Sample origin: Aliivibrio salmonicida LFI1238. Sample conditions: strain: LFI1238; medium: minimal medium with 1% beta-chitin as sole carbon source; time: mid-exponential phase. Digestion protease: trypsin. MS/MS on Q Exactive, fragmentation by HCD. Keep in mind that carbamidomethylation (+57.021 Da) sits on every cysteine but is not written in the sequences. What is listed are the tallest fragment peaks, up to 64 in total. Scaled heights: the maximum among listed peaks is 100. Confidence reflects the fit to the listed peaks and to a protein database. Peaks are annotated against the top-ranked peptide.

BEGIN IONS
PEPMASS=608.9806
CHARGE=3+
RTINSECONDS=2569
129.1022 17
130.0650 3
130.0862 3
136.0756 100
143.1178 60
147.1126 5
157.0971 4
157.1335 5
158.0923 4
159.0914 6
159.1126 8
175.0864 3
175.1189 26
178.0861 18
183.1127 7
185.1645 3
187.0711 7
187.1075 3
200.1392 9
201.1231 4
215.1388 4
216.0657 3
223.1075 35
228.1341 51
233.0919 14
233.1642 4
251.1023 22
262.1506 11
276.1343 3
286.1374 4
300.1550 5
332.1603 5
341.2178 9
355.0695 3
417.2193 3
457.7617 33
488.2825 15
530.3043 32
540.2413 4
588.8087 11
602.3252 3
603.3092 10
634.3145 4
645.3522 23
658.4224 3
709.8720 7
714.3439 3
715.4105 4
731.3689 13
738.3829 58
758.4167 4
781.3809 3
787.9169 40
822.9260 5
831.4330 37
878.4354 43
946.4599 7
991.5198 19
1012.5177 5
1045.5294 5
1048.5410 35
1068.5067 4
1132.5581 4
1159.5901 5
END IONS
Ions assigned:
175.1189  y1 +R
417.2193  y3 +NQ
530.3043  y4 +L
758.4167  y6 +ID
457.7617  y7^2+ +R
588.8087  y9^2+ +FD
645.3522  y10^2+ +I
709.8720  y11^2+ +E
738.3829  y12^2+ +G
787.9169  y13^2+ +V
831.4330  y14^2+ +S
251.1023  b2 +YS
158.0923  y1-NH3
1012.5177  y8-NH3
1159.5901  y9-NH3
822.9260  y14-NH3^2+
233.0919  b2-H2O
332.1603  b3-H2O
223.1075  a2
603.3092  precursor-NH3^3+
129.1022  VG-CO internal
157.0971  VG internal
159.1126  SV-CO internal
187.0711  GE internal
187.1075  SV internal
200.1392  LN-CO internal
228.1341  LN internal
286.1374  VGE internal
300.1550  GEI internal
136.0756  imm(Y)
Top hit: YSVGEIFDRIDLNQR [secure, 99%]
Mass error: +1.8 ppm | Matched intensity: 65% | Source protein: Chromosome partition protein MukF (mukF, B6ERZ9) | Residues: 167-181 | Species: Aliivibrio salmonicida | Observed mass: 1823.920 Da